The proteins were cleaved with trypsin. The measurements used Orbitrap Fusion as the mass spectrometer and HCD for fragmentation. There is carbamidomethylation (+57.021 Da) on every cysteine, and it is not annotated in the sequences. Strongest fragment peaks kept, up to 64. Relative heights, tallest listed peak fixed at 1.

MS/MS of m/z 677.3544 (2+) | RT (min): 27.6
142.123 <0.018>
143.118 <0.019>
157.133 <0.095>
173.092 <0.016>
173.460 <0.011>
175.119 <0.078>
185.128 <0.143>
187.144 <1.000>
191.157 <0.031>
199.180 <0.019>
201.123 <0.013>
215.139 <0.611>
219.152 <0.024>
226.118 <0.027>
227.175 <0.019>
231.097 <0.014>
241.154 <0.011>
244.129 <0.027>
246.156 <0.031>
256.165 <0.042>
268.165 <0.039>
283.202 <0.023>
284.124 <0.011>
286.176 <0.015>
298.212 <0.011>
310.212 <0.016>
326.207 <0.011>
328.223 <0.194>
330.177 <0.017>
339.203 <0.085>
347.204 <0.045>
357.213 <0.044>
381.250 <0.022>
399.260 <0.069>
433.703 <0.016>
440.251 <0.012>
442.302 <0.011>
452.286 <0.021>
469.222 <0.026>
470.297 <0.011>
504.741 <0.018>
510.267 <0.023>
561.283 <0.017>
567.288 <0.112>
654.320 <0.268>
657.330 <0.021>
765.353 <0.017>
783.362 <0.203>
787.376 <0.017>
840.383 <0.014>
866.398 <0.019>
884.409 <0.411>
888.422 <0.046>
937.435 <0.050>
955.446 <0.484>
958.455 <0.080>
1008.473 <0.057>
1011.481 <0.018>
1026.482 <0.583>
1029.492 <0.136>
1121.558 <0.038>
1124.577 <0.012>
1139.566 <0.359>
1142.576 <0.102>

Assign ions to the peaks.
157.133 is int(IA-CO) | 173.092 is int(AT) | 175.119 is y1+ | 185.128 is int(IA) | 187.144 is a2+ | 199.180 is int(II-CO) | 215.139 is b2+ | 226.118 is int(AAT-H2O) | 227.175 is int(II) | 231.097 is int(TE) | 244.129 is int(AAT) | 246.156 is y2+ | 256.165 is int(IAA) | 298.212 is int(IIA) | 310.212 is b3-H2O+ | 328.223 is b3+ | 330.177 is y3-NH3+ | 347.204 is y3+ | 357.213 is int(IAAT) | 381.250 is b4-H2O+ | 399.260 is b4+ | 433.703 is y8-H2O++ | 442.302 is a5+ | 452.286 is b5-H2O+ | 469.222 is y9-H2O++ | 470.297 is b5+ | 504.741 is y10-H2O++ | 510.267 is y4+ | 561.283 is y11-H2O++ | 567.288 is y5+ | 654.320 is y6+ | 765.353 is y7-H2O+ | 783.362 is y7+ | 866.398 is y8-H2O+ | 884.409 is y8+ | 937.435 is y9-H2O+ | 955.446 is y9+ | 1008.473 is y10-H2O+ | 1026.482 is y10+ | 1121.558 is y11-H2O+ | 1139.566 is y11+

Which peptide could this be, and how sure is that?
TIIAATESGYTAR
Posterior probability: 99%
Also possible: none found